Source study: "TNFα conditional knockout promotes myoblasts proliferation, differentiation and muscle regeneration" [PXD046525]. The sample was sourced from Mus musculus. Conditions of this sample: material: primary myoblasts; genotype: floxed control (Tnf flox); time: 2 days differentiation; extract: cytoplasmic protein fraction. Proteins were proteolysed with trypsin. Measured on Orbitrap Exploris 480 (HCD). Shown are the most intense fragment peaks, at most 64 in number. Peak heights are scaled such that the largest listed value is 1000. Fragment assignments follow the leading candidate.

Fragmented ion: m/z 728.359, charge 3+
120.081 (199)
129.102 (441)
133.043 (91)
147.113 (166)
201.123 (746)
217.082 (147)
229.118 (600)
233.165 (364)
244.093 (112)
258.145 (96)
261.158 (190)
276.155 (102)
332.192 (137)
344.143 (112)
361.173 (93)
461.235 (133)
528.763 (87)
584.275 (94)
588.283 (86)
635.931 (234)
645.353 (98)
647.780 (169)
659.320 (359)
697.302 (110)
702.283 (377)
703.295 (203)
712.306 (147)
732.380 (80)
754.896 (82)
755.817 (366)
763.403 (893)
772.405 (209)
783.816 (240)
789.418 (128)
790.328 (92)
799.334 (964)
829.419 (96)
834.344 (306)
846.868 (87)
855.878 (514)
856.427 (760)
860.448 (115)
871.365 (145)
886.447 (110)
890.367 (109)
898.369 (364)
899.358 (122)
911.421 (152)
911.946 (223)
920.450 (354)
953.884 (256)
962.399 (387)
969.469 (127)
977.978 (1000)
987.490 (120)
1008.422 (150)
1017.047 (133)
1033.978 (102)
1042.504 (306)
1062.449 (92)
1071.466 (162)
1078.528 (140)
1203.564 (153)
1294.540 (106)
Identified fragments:
y1-H2O: 129.102
y1: 147.113
a2: 201.123
b2: 229.118
internal-DQ: 244.093
y2: 261.158
y3: 332.192
b3: 344.143
y4: 461.235
y6: 645.353
y7: 732.380
y15-NH3 2+: 754.896
y15 2+: 763.403
y8: 789.418
y17 2+: 856.427
y9: 860.448
b8: 911.421
y18-NH3 2+: 911.946
y18 2+: 920.450
y19-NH3 2+: 969.469
y19 2+: 977.978
y20-NH3 2+: 1033.978
y20 2+: 1042.504
Interpretation: VEDQGEPRPSLDAGSAIEANK
Estimated confidence: 0.99
PTMs: none
Bonds covered: 14 of 20
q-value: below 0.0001
Neutral mass: 2182.055 Da
Residues whose order the peaks leave open: G5-E6, P7-R8, P9-D12, A16-I17